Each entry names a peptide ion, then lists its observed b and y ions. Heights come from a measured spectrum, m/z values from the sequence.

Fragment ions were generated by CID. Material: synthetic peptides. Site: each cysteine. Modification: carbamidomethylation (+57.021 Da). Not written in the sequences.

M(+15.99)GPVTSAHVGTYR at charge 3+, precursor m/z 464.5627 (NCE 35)
169.595		15 <y2^2>
175.119		6 <y1>
205.064		99 <b2>
220.119		1 <y3^2>
298.164		6 <y5^2>
302.117		7 <b3>
338.182		6 <y2>
366.693		47 <y6^2>
399.184		116 <b8^2>
401.185		34 <b4>
402.212		33 <y7^2>
439.230		24 <y3>
445.728		127 <y8^2>
448.718		79 <b9^2>
477.229		4 <b10^2>
496.251		865 <y4>
502.233		11 <b5>
527.753		4 <b11^2>
545.786		148 <y10^2>
589.265		4 <b6>
594.312		999 <y11^2>
595.320		268 <y5>
622.823		358 <y12^2>
660.302		11 <b7>
732.379		19 <y6>
797.361		11 <b8>
803.416		6 <y7>
890.448		8 <y8>
991.496		11 <y9>
1090.564		1 <y10>

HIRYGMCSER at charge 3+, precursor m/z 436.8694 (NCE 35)
126.079		1 <b2^2>
152.584		1 <y2^2>
175.119		178 <y1>
196.100		2 <y3^2>
204.129		41 <b3^2>
251.150		70 <b2>
276.116		27 <y4^2>
304.162		27 <y2>
314.172		58 <b5^2>
341.636		110 <y5^2>
370.147		15 <y6^2>
379.692		119 <b6^2>
391.194		154 <y3>
407.251		92 <b3>
451.678		26 <y7^2>
459.707		116 <b7^2>
503.223		83 <b8^2>
529.729		672 <y8^2>
551.224		199 <y4>
567.745		228 <b9^2>
570.315		26 <b4>
586.271		999 <y9^2>
627.336		38 <b5>
682.265		21 <y5>
739.286		18 <y6>
758.377		38 <b6>
902.349		38 <y7>
918.407		2 <b7>
1005.439		1 <b8>
1134.482		1 <b9>

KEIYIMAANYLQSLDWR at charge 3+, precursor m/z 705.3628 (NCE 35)
258.145		19 <b2>
267.650		6 <b4^2>
295.158		13 <y4^2>
324.192		80 <b5^2>
361.198		335 <y2>
371.229		41 <b3>
389.712		18 <b6^2>
402.704		57 <y6^2>
425.231		68 <b7^2>
459.246		71 <y7^2>
476.225		427 <y3>
517.771		75 <b9^2>
534.292		104 <b4>
589.309		274 <y4>
597.799		135 <y9^2>
599.302		344 <b10^2>
633.317		250 <y10^2>
647.376		999 <b5>
655.844		156 <b11^2>
668.836		195 <y11^2>
676.341		710 <y5>
719.874		115 <b12^2>
734.356		148 <y12^2>
763.390		198 <b13^2>
778.417		100 <b6>
790.898		74 <y13^2>
804.400		598 <y6>
819.932		177 <b14^2>
849.454		168 <b7>
872.430		58 <y14^2>
917.484		240 <y7>
920.491		137 <b8>
970.485		168 <b16^2>
993.493		123 <y16^2>
1034.534		88 <b9>
1080.547		34 <y8>
1194.590		31 <y9>
1197.597		117 <b10>
1265.627		8 <y10>
1310.681		29 <b11>
1336.664		7 <y11>
1438.740		8 <b12>
1525.772		2 <b13>
1580.789		1 <y13>

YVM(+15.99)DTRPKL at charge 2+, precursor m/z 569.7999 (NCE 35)
257.179		6 <y4^2>
260.197		18 <y2>
263.139		508 <b2>
307.703		16 <y5^2>
357.250		248 <y3>
391.679		32 <b6^2>
410.174		191 <b3>
438.734		999 <y7^2>
440.205		39 <b7^2>
488.268		319 <y8^2>
504.253		324 <b8^2>
513.351		618 <y4>
525.201		502 <b4>
614.398		924 <y5>
626.249		38 <b5>
729.425		449 <y6>
782.350		440 <b6>
876.461		906 <y7>
879.403		10 <b7>
975.529		22 <y8>
1007.498		7 <b8>

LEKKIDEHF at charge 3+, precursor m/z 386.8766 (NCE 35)
152.076		15 <y2^2>
166.086		258 <y1>
186.118		2 <b3^2>
243.134		136 <b2>
250.166		22 <b4^2>
274.111		20 <y4^2>
303.145		43 <y2>
306.708		53 <b5^2>
330.653		51 <y5^2>
364.221		135 <b6^2>
394.701		46 <y6^2>
428.742		20 <b7^2>
432.188		196 <y3>
458.748		460 <y7^2>
497.272		999 <b8^2>
499.324		54 <b4>
523.269		369 <y8^2>
547.215		118 <y4>
612.408		2 <b5>
660.299		42 <y5>
727.435		9 <b6>
788.394		55 <y6>
856.477		10 <b7>

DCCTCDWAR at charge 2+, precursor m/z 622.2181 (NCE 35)
175.119		26 <y1>
246.156		215 <y2>
274.135		5 <y4^2>
276.065		365 <b2>
354.150		25 <y5^2>
432.235		274 <y3>
436.096		280 <b3>
484.689		150 <y7^2>
537.143		147 <b4>
547.262		290 <y4>
564.705		202 <y8^2>
697.174		64 <b5>
707.293		470 <y5>
808.341		671 <y6>
812.201		188 <b6>
968.371		999 <y7>
998.280		192 <b7>
1069.317		181 <b8>
1128.402		2 <y8>

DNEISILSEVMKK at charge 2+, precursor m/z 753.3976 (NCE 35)
230.077		85 <b2>
275.208		28 <y2>
359.120		290 <b3>
361.199		13 <y6^2>
406.248		66 <y3>
472.204		97 <b4>
505.317		104 <y4>
517.799		38 <y9^2>
559.236		62 <b5>
574.341		124 <y10^2>
634.359		128 <y5>
638.863		228 <y11^2>
672.320		82 <b6>
680.345		96 <b12^2>
695.884		368 <y12^2>
721.391		864 <y6>
785.404		57 <b7>
834.475		562 <y7>
872.436		34 <b8>
947.559		252 <y8>
1001.479		26 <b9>
1034.591		999 <y9>
1100.547		31 <b10>
1147.676		212 <y10>
1231.588		36 <b11>
1359.682		28 <b12>

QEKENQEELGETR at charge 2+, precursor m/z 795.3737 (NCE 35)
258.108		18 <b2>
276.167		494 <y2>
386.203		13 <b3>
405.209		73 <y3>
462.231		493 <y4>
481.233		19 <y8^2>
508.220		2 <b8^2>
515.246		41 <b4>
538.254		6 <y9^2>
575.315		530 <y5>
593.273		14 <b10^2>
602.776		1 <y10^2>
629.289		38 <b5>
666.823		999 <y11^2>
704.357		475 <y6>
708.318		14 <b12^2>
731.344		69 <y12^2>
757.348		52 <b6>
833.400		296 <y7>
886.390		50 <b7>
961.458		193 <y8>
1015.433		56 <b8>
1075.501		524 <y9>
1128.517		60 <b9>
1185.538		13 <b10>
1204.544		446 <y10>
1314.581		116 <b11>
1332.639		166 <y11>
1415.629		23 <b12>

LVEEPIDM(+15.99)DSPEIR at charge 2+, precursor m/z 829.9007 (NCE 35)
288.203		54 <y2>
342.202		50 <b3>
417.246		8 <y3>
432.200		1 <y7^2>
471.245		141 <b4>
489.713		9 <y8^2>
514.298		312 <y4>
546.255		5 <y9^2>
568.298		16 <b5>
594.782		467 <y10^2>
601.330		173 <y5>
659.303		108 <y11^2>
681.382		72 <b6>
716.357		94 <y6>
723.824		212 <y12^2>
773.359		30 <y13^2>
796.409		72 <b7>
863.393		110 <y7>
943.444		33 <b8>
978.420		185 <y8>
1058.471		97 <b9>
1091.504		47 <y9>
1145.503		164 <b10>
1188.557		999 <y10>
1242.556		6 <b11>
1317.599		201 <y11>
1371.598		44 <b12>
1446.642		72 <y12>
1484.682		67 <b13>

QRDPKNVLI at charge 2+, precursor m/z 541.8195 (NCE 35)
245.186		75 <y2>
249.127		4 <b4^2>
285.167		46 <b2>
313.174		137 <b5^2>
342.226		9 <y6^2>
344.254		15 <y3>
370.196		47 <b6^2>
400.194		999 <b3>
419.730		259 <b7^2>
458.297		73 <y4>
476.272		844 <b8^2>
477.790		64 <y8^2>
497.247		126 <b4>
586.392		8 <y5>
625.342		129 <b5>
683.445		667 <y6>
739.385		56 <b6>
798.472		12 <y7>
838.453		127 <b7>
951.537		10 <b8>
954.573		2 <y8>